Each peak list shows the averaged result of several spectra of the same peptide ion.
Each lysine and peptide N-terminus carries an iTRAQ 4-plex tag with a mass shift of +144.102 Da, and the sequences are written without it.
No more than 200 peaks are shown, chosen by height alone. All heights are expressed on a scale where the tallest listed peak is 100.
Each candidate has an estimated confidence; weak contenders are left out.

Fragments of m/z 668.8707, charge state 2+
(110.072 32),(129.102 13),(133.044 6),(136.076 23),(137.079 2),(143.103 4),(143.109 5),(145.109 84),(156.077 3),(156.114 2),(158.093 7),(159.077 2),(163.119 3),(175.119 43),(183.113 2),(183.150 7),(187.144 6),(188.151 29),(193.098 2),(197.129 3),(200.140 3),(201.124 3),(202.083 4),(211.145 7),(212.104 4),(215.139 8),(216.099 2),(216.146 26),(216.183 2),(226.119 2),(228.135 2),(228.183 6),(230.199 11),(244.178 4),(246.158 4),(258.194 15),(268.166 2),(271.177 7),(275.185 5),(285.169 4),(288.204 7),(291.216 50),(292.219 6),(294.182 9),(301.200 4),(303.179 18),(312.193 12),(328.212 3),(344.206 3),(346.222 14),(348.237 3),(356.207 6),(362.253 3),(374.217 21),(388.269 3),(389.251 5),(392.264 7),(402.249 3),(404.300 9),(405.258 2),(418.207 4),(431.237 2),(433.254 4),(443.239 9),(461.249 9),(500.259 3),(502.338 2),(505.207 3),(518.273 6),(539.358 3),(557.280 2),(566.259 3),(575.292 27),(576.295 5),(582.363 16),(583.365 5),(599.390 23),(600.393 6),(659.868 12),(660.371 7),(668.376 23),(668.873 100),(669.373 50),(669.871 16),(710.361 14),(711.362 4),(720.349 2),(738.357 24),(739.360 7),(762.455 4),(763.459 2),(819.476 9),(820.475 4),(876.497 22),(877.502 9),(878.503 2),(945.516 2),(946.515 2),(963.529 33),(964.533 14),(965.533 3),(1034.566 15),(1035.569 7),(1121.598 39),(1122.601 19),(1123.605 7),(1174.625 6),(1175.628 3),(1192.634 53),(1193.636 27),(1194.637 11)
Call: ASASGGYPLTLR (0.99)
Chemical formula: C56[13C]3H97N16[15N]O18 | Theoretical neutral mass: 1335.7268 Da
Fragment annotation:
136.08,imm(Y)
137.08,imm(Y) 13C
145.11,intact tag
158.09,y1-NH3
159.08,SA internal
175.12,y1
183.15,PL-CO internal
187.14,LT-CO internal
188.15,a1
197.13,LT-H2O internal
202.08,SGG internal
211.15,PL internal
215.14,LT internal
216.10,ASG internal
216.15,b1
271.18,y2-NH3
275.19,a2
285.17,b2-H2O
288.20,y2
294.18,PLT-H2O internal
303.18,b2
312.19,PLT internal
346.22,a3
356.21,b3-H2O
374.22,b3
389.25,y3
431.24,GYPL internal
433.25,a4
443.24,b4-H2O
461.25,b4
500.26,b5-H2O
502.34,y4
518.27,b5
557.28,b6-H2O
575.29,b6
576.30,b6 13C
582.36,y5-NH3
583.37,y5-NH3 13C
599.39,y5
600.39,y5 13C
659.87,prec-H2O++
660.37,prec-H2O++ 13C
668.87,prec++
669.37,prec++ 13C
669.87,prec++ 13C2
710.36,a7
711.36,a7 13C
720.35,b7-H2O
738.36,b7
739.36,b7 13C
762.46,y6
763.46,y6 13C
819.48,y7
820.48,y7 13C
876.50,y8
877.50,y8 13C
878.50,y8 13C2
945.52,y9-H2O
946.52,y9-H2O 13C
963.53,y9
964.53,y9 13C
965.53,y9 13C2
1034.57,y10
1035.57,y10 13C
1121.60,y11
1122.60,y11 13C
1123.61,y11 13C2

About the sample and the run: The sample under study is from Plasmodium falciparum. Fragmentation: HCD.